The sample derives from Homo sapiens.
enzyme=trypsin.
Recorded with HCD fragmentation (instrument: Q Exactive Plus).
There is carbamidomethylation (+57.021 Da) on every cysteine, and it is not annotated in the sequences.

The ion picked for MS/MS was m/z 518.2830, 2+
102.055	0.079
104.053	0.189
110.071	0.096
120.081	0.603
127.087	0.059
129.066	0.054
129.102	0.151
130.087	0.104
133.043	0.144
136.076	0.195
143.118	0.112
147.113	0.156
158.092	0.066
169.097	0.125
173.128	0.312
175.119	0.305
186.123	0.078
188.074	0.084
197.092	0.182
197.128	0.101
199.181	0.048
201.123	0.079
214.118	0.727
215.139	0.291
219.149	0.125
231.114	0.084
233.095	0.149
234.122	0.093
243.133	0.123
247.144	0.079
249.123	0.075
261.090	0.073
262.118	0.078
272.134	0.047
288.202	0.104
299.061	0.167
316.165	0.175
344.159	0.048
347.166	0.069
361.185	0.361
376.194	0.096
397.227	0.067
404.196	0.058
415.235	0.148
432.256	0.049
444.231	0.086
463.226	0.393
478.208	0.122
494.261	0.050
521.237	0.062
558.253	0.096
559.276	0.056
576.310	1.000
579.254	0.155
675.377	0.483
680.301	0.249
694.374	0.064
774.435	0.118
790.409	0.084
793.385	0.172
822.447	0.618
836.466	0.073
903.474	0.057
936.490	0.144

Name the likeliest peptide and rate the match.
VNFVLSSNR
Certainty: 0.99

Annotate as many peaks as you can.
y1+ (175.119), y3+ (376.194), y4+ (463.226), y5+ (576.310), y6+ (675.377), y7+ (822.447), y8+ (936.490), b2+ (214.118), b3+ (361.185), y1-NH3+ (158.092), y2-NH3+ (272.134), b2-NH3+ (197.092), b3-NH3+ (344.159), a2+ (186.123), internal-LS-CO (173.128), internal-LS (201.123), internal-FV-CO (219.149), internal-NF-CO (234.122), internal-FV (247.144), internal-NF (262.118), immonium F (120.081)